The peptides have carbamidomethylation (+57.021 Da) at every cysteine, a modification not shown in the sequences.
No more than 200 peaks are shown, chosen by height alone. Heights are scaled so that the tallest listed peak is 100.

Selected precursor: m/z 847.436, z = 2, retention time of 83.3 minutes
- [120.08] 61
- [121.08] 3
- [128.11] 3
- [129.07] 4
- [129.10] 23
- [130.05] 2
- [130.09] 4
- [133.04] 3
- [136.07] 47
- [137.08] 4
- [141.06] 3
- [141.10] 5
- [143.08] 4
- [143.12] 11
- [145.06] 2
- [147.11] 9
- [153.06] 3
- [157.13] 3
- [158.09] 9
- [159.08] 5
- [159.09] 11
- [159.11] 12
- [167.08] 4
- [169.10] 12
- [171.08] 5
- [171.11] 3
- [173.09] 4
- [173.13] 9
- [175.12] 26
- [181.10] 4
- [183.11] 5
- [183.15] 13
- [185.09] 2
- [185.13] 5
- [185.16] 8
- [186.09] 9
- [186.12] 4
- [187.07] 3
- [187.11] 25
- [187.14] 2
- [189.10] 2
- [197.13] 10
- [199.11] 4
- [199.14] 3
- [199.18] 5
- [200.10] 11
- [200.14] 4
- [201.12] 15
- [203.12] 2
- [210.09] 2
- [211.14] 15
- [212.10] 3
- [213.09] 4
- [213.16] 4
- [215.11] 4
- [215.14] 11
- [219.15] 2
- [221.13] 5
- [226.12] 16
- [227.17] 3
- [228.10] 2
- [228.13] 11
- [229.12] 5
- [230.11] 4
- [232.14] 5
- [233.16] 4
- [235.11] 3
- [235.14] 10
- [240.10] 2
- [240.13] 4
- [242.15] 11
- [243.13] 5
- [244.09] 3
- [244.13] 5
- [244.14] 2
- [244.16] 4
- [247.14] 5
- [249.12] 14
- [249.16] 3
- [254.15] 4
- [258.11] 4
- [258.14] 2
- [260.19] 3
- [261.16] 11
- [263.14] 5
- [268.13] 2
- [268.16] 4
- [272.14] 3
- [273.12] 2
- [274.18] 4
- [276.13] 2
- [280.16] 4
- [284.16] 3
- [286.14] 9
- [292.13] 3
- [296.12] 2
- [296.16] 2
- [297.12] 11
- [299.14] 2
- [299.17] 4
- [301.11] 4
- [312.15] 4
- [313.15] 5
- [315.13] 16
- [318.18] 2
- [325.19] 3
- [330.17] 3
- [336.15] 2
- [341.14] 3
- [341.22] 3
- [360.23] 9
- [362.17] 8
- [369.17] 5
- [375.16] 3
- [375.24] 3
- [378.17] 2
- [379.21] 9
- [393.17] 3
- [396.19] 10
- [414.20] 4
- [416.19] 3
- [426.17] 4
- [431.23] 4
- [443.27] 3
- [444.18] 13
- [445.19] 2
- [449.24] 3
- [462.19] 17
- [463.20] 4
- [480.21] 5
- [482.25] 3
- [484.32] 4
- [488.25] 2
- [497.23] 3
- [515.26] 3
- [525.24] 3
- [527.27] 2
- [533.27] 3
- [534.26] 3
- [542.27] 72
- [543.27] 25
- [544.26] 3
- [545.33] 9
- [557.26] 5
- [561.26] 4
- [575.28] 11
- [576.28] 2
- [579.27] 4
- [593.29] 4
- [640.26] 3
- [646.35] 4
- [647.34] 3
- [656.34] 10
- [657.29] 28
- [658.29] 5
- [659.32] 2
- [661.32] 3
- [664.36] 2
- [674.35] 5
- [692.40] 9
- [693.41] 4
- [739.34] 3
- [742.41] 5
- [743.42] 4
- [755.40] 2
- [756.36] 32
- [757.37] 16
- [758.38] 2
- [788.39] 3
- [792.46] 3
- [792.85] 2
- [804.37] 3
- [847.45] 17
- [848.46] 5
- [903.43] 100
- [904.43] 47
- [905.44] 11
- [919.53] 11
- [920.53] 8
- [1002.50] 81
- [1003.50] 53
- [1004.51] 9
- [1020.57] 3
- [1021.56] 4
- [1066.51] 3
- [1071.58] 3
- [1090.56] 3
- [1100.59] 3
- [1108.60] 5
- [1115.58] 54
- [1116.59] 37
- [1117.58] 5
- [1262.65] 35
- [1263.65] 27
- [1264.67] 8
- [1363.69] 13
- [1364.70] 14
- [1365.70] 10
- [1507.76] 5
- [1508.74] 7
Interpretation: no reliable match
Measured neutral mass: 1692.857 Da

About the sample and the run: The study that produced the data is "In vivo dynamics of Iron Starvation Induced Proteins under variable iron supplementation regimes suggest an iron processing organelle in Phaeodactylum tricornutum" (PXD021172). Biological source: Phaeodactylum tricornutum. Conditions of this sample: material: cells. Protein digestion was performed with trypsin. Mass spectrometer used: Q Exactive Plus.